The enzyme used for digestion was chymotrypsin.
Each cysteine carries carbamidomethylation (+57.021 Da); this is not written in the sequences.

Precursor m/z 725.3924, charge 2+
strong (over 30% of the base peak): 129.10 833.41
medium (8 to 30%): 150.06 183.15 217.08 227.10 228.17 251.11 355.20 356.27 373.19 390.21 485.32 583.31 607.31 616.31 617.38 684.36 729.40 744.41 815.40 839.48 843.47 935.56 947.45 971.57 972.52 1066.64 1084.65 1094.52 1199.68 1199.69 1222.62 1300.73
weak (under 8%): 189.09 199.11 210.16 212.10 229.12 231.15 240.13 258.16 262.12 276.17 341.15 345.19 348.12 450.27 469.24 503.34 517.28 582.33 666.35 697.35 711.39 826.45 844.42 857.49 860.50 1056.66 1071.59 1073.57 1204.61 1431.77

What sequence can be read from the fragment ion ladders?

Neutral precursor mass: 1448.770 Da, from m/z 725.3924 at charge 2+.

y series, read from the C-terminus, beginning at water plus a proton (19.018):
y1 150.06: +131.04 = M
y2 251.11: +101.05 = T
y? 607.31: +356.20 = a gap of unknown composition
y? 833.41: +226.10 = a mass that would fit E + P
y? 947.45: +114.04 = N
y? 1094.52: +147.07 = F
y? 1222.62: +128.10 = K
Delta (MH+ - last y): 227.16 = a mass that would fit A + R, or K + V

Reading from the N-terminal end, the b series starts at a proton (1.007):
b2 228.17: +227.16 = a mass that would fit K + V
b3 356.27: +128.10 = K
b4 503.34: +147.07 = F
b5 617.38: +114.04 = N
b7 843.47: +226.09 = a mass that would fit E + P
b8 971.57: +128.10 = K
b9 1084.65: +113.08 = L/I
b10 1199.68: +115.03 = D
b11 1300.73: +101.05 = T
MH+ - H2O - last b ion: 131.04 = M

Sequence with mass gaps: (227.16 Da)KFN(226.09 Da)KLDTM. Any L could be I.

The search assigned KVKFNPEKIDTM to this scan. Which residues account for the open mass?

227.16 Da is KV, whose residues add up to 227.163.
226.09 Da is PE, whose residues add up to 226.095.
Calculated mass 1448.770 Da; observed 1448.770 Da.

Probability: 99%
Fragment assignments: {"y1": 150.06, "internal DT-CO": 189.09, "internal PE-CO": 199.11, "b2-H2O": 210.16, "internal NP": 212.10, "internal DT": 217.08, "internal PE": 227.10, "b2": 228.17, "internal ID": 229.12, "y2": 251.11, "internal FN": 262.12, "internal KF": 276.17, "internal NPE": 341.15, "y3-H2O": 348.12, "internal PEK": 355.20, "b3": 356.27, "internal KFN": 390.21, "internal NPEK": 469.24, "b4-H2O": 485.32, "b4": 503.34, "internal PEKID": 583.31, "y5": 607.31, "b5": 617.38, "internal PEKIDT": 684.36, "y7-H2O": 815.40, "b7-NH3": 826.45, "y7": 833.41, "b7": 843.47, "y8": 947.45, "b8": 971.57, "a9": 1056.66, "b9-H2O": 1066.64, "b9": 1084.65, "y9": 1094.52, "b10": 1199.68, "y10-H2O": 1204.61, "y10": 1222.62, "b11": 1300.73}